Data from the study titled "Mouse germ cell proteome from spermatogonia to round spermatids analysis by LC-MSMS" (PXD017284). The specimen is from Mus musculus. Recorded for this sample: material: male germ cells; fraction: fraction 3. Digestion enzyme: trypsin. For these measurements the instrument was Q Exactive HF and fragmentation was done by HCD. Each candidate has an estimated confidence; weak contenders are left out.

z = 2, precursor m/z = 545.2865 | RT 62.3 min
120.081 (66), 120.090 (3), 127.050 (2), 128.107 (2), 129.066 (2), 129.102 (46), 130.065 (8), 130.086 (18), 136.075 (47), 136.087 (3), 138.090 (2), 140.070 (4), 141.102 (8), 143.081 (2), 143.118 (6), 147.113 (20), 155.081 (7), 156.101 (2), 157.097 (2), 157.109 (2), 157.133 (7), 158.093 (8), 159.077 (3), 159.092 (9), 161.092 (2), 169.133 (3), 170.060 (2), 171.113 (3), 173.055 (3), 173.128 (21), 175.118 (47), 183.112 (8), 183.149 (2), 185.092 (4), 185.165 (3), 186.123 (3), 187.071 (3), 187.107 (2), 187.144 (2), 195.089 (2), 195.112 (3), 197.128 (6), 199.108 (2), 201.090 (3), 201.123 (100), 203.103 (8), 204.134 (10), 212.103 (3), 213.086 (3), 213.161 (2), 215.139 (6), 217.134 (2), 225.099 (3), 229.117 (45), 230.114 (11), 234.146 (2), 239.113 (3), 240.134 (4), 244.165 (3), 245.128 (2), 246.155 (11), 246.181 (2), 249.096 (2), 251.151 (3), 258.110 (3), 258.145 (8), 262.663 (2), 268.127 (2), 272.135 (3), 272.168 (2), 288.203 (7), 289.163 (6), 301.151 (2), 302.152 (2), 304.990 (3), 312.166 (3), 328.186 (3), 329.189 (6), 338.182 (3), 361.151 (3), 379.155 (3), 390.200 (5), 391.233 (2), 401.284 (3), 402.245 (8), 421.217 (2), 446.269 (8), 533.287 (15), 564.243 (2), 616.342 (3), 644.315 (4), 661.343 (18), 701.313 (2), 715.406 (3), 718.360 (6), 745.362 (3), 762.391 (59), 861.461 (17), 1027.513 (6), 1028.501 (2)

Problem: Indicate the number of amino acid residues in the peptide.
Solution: 9 residues in total.

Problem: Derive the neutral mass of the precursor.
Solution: 1088.558 Da, found by subtracting 1.00728 from the m/z and multiplying the difference by 2.

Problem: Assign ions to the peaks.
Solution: y1 +R (175.12), y2 +N (289.16), y3 +I (402.25), y4 +M (533.29), y5 +Q (661.34), y6 +T (762.39), y7 +V (861.46), b2 +DL (229.12), b3 +V (328.19), y1-H2O (157.11), y1-NH3 (158.09), y2-NH3 (272.14), y5-NH3 (644.32), y6-NH3 (745.36), a2 (201.12), int. TQM (361.15)

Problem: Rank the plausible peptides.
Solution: DLVTQMINR 0.99

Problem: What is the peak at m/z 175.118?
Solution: Assignment for m/z 175.118: y1, i.e. the last residue (R), charge 1+.

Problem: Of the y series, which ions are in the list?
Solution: y1, y2, y3, y4, y5, y6 and y7.

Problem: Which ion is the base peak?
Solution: The ion a2 gives the peak at m/z 201.123; it corresponds to the first 2 residues (DL), charge 1+, minus CO.